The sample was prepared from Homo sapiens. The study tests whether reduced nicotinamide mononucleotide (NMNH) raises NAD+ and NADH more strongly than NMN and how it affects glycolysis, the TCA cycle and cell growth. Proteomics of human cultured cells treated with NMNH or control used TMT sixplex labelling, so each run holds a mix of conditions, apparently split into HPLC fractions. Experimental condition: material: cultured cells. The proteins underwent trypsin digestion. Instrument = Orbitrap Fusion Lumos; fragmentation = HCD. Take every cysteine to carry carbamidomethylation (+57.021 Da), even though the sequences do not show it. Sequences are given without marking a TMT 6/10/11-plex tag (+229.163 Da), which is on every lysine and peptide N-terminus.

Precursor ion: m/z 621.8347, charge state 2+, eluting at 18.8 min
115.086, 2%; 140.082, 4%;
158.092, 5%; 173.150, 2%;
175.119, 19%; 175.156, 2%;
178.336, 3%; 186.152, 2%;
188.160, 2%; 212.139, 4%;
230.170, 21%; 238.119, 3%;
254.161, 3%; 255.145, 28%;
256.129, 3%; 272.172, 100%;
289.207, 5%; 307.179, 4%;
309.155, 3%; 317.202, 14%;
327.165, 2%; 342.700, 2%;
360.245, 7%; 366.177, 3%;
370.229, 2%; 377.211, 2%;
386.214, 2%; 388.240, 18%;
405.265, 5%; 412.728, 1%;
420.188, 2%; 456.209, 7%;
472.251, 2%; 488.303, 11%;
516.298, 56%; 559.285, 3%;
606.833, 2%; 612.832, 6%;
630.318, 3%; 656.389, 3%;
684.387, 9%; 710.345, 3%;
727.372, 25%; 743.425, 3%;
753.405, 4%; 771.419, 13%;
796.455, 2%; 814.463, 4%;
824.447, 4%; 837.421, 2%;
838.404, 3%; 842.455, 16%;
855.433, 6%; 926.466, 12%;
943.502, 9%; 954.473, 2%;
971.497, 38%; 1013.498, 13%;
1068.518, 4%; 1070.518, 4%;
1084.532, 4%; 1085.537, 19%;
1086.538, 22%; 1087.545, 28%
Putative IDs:
* SAQPASAEPR | 99%
Elemental formula: C49[13C]4H88N15[15N]O18; Calculated mass: 1241.6567 Da; Precursor error: -1.5 ppm; Explained intensity: 77%; Backbone bonds with an ion: 9 of 9; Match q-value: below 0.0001; Taxon: Homo sapiens
Annotated peaks:
115.086, 2% <?>; 140.082, 4% <?>;
158.092, 5% <y1-NH3>; 173.150, 2% <?>;
175.119, 19% <y1>; 175.156, 2% <?>;
178.336, 3% <?>; 186.152, 2% <?>;
188.160, 2% <?>; 212.139, 4% <?>;
230.170, 21% <whole tag>; 238.119, 3% <PAS-H2O internal>;
254.161, 3% <y2-H2O>; 255.145, 28% <y2-NH3>;
256.129, 3% <PAS internal>; 272.172, 100% <y2>;
289.207, 5% <a1>; 307.179, 4% <?>;
309.155, 3% <?>; 317.202, 14% <b1>;
327.165, 2% <PASA internal>; 342.700, 2% <?>;
360.245, 7% <a2>; 366.177, 3% <?>;
370.229, 2% <b2-H2O>; 377.211, 2% <?>;
386.214, 2% <?>; 388.240, 18% <b2>;
405.265, 5% <?>; 412.728, 1% <?>;
420.188, 2% <?>; 456.209, 7% <PASAE internal>;
472.251, 2% <y4>; 488.303, 11% <a3>;
516.298, 56% <b3>; 559.285, 3% <y5>;
606.833, 2% <?>; 612.832, 6% <precursor-H2O 2+>;
630.318, 3% <y6>; 656.389, 3% <a5>;
684.387, 9% <b5>; 710.345, 3% <y7-NH3>;
727.372, 25% <y7>; 743.425, 3% <a6>;
753.405, 4% <b6-H2O>; 771.419, 13% <b6>;
796.455, 2% <?>; 814.463, 4% <a7>;
824.447, 4% <b7-H2O>; 837.421, 2% <y8-H2O>;
838.404, 3% <y8-NH3>; 842.455, 16% <b7>;
855.433, 6% <y8>; 926.466, 12% <y9>;
943.502, 9% <a8>; 954.473, 2% <b8-NH3>;
971.497, 38% <b8>; 1013.498, 13% <?>;
1068.518, 4% <?>; 1070.518, 4% <?>;
1084.532, 4% <?>; 1085.537, 19% <?>;
1086.538, 22% <?>; 1087.545, 28% <?>